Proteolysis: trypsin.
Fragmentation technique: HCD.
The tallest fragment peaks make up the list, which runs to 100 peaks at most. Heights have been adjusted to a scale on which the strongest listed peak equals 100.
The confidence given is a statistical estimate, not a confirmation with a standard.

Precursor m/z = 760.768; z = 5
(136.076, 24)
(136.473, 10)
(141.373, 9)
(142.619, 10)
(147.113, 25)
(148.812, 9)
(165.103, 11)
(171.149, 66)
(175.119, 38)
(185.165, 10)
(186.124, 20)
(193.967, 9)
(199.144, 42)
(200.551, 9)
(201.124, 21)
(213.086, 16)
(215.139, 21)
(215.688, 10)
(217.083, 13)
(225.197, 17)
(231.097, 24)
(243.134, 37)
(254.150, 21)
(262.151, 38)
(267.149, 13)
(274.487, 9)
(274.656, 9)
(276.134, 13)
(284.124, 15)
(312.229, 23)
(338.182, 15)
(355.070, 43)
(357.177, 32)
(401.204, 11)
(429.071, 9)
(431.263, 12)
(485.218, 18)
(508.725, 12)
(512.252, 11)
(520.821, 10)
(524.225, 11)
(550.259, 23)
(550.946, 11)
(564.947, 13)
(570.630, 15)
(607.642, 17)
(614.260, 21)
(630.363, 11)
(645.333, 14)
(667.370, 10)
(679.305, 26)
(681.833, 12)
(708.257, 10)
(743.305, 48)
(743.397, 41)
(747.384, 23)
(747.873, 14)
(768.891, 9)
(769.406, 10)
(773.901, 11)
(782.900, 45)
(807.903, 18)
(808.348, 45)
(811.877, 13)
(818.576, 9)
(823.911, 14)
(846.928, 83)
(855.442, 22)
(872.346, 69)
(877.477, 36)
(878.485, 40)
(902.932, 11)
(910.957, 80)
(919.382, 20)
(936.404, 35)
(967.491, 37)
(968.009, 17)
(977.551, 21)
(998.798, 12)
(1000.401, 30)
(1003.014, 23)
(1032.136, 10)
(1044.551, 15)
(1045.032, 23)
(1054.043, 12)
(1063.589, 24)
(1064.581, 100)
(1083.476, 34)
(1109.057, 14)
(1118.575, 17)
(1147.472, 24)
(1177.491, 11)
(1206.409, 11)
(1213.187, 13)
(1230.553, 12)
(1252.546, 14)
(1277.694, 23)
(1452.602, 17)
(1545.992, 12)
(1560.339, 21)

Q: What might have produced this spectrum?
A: VVLEKPFGHDHFSAQQLATELGTFFQEEEM(+15.99)YR
Match probability: 99%
Other possibilities: nothing close

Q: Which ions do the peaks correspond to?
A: {"136.08": "immonium Y", "171.15": "a2", "175.12": "y1", "199.14": "b2", "312.23": "b3", "338.18": "y2", "401.20": "internal-TELG", "485.22": "y3", "550.26": "y4-CH4SO", "607.64": "b16^3", "614.26": "y4", "645.33": "b17^3", "679.31": "y5-CH4SO", "743.31": "y5", "747.38": "b13^2", "773.90": "b14-H2O^2", "782.90": "b14^2", "808.35": "y6-CH4SO", "846.93": "b15^2", "872.35": "y6", "910.96": "b16^2", "936.40": "y7-CH4SO", "967.49": "b17^2", "1000.40": "y7", "1003.01": "b18^2", "1045.03": "b19-NH3^2", "1083.48": "y8-CH4SO", "1109.06": "b20-H2O^2", "1147.47": "y8", "1452.60": "y11"}

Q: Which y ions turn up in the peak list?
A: y1, y2, y3, y4, y5, y6, y7, y8 and y11.

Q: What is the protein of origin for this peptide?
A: GDH/6PGL endoplasmic bifunctional protein (H6PD, O95479), residues 170 to 201.